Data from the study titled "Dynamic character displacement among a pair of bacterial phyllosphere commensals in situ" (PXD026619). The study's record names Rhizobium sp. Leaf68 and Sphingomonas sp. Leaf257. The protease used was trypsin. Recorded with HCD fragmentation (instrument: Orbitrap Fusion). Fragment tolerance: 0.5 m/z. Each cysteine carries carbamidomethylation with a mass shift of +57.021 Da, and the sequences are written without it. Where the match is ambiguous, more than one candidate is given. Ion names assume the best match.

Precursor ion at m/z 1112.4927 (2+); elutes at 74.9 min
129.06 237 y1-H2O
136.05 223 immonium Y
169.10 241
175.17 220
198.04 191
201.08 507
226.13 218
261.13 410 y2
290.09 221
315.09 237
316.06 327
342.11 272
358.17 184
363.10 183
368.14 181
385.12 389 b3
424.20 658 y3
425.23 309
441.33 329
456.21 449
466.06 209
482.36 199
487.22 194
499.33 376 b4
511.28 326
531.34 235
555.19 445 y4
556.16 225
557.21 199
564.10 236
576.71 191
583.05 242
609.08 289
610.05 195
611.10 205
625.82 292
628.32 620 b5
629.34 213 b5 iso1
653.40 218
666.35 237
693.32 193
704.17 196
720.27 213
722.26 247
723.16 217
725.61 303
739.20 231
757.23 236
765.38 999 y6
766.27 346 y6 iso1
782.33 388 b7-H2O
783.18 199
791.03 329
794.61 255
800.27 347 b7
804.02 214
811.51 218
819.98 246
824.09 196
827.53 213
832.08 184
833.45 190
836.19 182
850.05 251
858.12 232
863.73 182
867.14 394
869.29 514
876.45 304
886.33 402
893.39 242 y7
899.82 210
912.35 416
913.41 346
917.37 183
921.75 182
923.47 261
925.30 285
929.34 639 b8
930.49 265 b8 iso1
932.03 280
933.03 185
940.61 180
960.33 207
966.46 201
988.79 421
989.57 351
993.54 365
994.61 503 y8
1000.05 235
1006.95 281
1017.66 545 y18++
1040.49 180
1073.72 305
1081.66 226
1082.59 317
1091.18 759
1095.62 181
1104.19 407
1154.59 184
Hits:
  [Carbamyl]-FGHNEGDEPGFTQPLMYNK (0.85)
Modifications: carbamylation on the N-terminus
Elemental formula: C98H138N26O32S
Calculated monoisotopic mass: 2222.9691 Da
Share of listed intensity explained: 27%
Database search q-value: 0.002
Residues whose order the peaks leave open: G2-H3, G6-D7, P9-F11, P14-L15, N18-K19